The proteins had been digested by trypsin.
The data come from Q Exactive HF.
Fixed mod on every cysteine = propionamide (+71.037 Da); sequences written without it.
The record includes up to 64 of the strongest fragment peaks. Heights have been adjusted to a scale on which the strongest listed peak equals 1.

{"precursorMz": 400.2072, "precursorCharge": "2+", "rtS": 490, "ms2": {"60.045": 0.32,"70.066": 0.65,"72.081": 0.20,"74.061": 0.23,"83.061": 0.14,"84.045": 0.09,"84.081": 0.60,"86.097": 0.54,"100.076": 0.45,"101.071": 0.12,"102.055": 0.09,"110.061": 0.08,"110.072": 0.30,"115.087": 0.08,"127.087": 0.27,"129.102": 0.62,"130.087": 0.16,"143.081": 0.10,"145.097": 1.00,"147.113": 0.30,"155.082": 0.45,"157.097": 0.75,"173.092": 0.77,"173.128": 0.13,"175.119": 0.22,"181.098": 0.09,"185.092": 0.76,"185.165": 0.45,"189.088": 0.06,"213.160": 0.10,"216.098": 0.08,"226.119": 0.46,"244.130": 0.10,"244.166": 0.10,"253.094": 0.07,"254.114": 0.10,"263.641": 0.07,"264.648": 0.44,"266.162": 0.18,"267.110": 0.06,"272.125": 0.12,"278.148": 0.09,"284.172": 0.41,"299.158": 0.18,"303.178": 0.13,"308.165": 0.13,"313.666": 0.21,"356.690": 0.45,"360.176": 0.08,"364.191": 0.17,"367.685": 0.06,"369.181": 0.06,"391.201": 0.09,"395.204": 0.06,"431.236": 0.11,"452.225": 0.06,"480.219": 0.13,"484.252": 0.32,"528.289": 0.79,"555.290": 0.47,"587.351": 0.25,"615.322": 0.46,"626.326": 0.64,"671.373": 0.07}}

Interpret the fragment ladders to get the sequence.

The precursor ion at m/z 400.2072 carries charge 2+, so its neutral mass is 798.400 Da.

We read the y series from the C-terminus, starting from water plus a proton (19.018):
y1 175.119: +156.101 = R
y2 303.178: +128.059 = Q
y3 431.236: +128.058 = Q
y4 528.289: +97.053 = P
y5 615.322: +87.033 = S
From the end of the y ladder to the whole peptide (MH+): 184.09 = a gap (could be P + S, in either order)

b ions read from the N-terminal end; the starting point is a proton (1.007):
b2 185.092: +184.085 = a gap (could be P + S, in either order)
b3 272.125: +87.033 = S
b4 369.181: +97.056 = P
Whole peptide (MH+, less water) minus the last b ion: 412.22 = residues left unassigned

Combined: {184.085}SPQQR. These steps give only the mass of each gap.

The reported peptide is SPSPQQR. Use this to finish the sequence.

The gap of 184.085 is SP, calculated 184.085.
Calculated mass 798.398 Da; observed 798.400 Da.

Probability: 99%
Annotated peaks: {"60.045": "a1", "70.066": "imm. P", "84.045": "imm. Q-NH3", "101.071": "imm. Q", "157.097": "a2", "175.119": "y1", "185.092": "b2", "244.130": "a3", "254.114": "b3-H2O", "264.648": "y4^2+", "272.125": "b3", "299.158": "y5-H2O^2+", "303.178": "y2", "308.165": "y5^2+", "356.690": "y6^2+", "369.181": "b4", "391.201": "precursor-H2O^2+", "431.236": "y3", "528.289": "y4", "615.322": "y5"}